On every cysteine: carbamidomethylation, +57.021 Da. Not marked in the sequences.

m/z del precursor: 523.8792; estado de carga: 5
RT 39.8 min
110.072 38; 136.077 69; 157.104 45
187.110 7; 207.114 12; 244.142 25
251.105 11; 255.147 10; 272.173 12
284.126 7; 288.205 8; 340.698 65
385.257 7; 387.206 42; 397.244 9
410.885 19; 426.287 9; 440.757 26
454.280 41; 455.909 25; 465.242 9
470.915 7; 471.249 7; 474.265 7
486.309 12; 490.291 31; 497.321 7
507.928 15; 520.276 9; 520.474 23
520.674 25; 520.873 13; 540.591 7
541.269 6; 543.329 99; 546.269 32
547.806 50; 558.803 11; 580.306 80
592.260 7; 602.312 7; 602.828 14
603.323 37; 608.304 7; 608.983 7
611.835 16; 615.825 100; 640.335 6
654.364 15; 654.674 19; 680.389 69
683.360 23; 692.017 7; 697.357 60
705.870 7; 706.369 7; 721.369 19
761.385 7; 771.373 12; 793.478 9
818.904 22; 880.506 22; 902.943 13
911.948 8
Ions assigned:
- 272.17: y2
- 385.26: y3
- 486.31: y4
- 543.33: y5
- 680.39: y6
- 340.70: y6²⁺
- 793.48: y7
- 397.24: y7²⁺
- 880.51: y8
- 440.76: y8²⁺
- 490.29: y9²⁺
- 547.81: y10²⁺
- 611.84: y11²⁺
- 608.98: y16³⁺
- 654.67: y17³⁺
- 721.37: y19³⁺
- 244.14: b2
- 454.28: b4
- 654.36: b6
- 474.27: b8²⁺
- 580.31: b10²⁺
- 387.21: b10³⁺
- 615.83: b11²⁺
- 410.89: b11³⁺
- 697.36: b12²⁺
- 465.24: b12³⁺
- 761.39: b13²⁺
- 507.93: b13³⁺
- 818.90: b14²⁺
- 546.27: b14³⁺
- 911.95: b16²⁺
- 608.30: b16³⁺
- 255.15: y2-NH3
- 602.83: y11-H2O²⁺
- 603.32: y11-NH3²⁺
- 902.94: b16-H2O²⁺
- 426.29: a4
- 520.28: prec-H2O⁵⁺
- 520.47: prec-NH3⁵⁺
- 187.11: int VS
- 284.13: int PDA
- 110.07: H immonium
- 136.08: Y immonium
- 520.67: prec-NH3⁵⁺+i
- 520.87: prec-NH3⁵⁺+2i
Suggested sequence: RSPLAEHRPDAYQDVSIHGTLPR [very high, 99%]
Molecular formula: C113H179N37O35 | Calculated mass: 2614.3364 Da | Explained intensity: 85% | Protein match: Breast cancer anti-estrogen resistance protein 3 (BCAR3, O75815) | Position in protein: 31-53 | Taxon: Homo sapiens | Neutral mass: 2614.360 Da | Stretches of unproven order: R1-S2, P3-L4, A5-E6, P9-D10, P22-R23

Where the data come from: Taxon: Homo sapiens. Fragmented by HCD.